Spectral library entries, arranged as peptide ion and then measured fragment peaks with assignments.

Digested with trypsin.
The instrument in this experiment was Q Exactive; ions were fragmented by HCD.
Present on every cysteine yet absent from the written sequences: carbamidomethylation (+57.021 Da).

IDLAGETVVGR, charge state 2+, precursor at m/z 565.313
120.081, 26
129.102, 6
133.086, 7
136.075, 5
157.133, 14 (int LA-CO)
173.129, 4
175.119, 14 (y1)
177.113, 4
185.128, 15 (int LA)
185.164, 5
201.124, 17 (a2)
229.118, 30 (b2)
232.141, 7 (y2)
300.156, 5 (int DLA)
331.209, 6 (y3)
342.202, 19 (b3)
417.201, 5
428.260, 4
430.276, 5 (y4)
503.248, 4
531.327, 25 (y5)
532.321, 4
538.755, 7
560.278, 7
617.314, 19
634.360, 12
660.367, 7 (y6)
696.335, 6
698.877, 12
699.389, 7
717.388, 100 (y7)
729.794, 5
732.343, 6
745.306, 5
755.416, 5
788.426, 73 (y8)
833.383, 29
901.511, 29 (y9)
902.500, 6
1016.538, 30 (y10)
Reliability: 99%

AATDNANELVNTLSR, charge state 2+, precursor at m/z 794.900
136.076, 12
143.082, 12 (b2)
175.120, 12 (y1)
244.130, 7 (b3)
262.152, 24 (y2)
331.126, 10 (int TDN)
359.157, 6 (b4)
375.237, 14 (y3)
402.165, 8 (int ATDN)
410.168, 6
428.178, 7
438.161, 11
455.189, 7 (b5-H2O)
456.172, 25 (b5-NH3)
473.201, 11 (b5)
476.283, 19 (y4)
509.199, 8
526.224, 7 (b6-H2O)
527.214, 15 (b6-NH3)
544.240, 12 (b6)
573.303, 6 (y5-NH3)
579.325, 7
590.327, 88 (y5)
678.392, 6
689.396, 71 (y6)
770.292, 11 (b8-NH3)
785.895, 7 (precursor-H2O^2)
802.480, 73 (y7)
913.508, 10 (y8-H2O)
931.525, 48 (y8)
1027.552, 7 (y9-H2O)
1028.548, 14 (y9-NH3)
1045.567, 100 (y9)
1099.583, 6 (y10-NH3)
1116.606, 43 (y10)
1213.628, 7 (y11-NH3)
1230.645, 31 (y11)
1345.671, 18 (y12)
1346.690, 8
1446.724, 7 (y13)
Reliability: 99%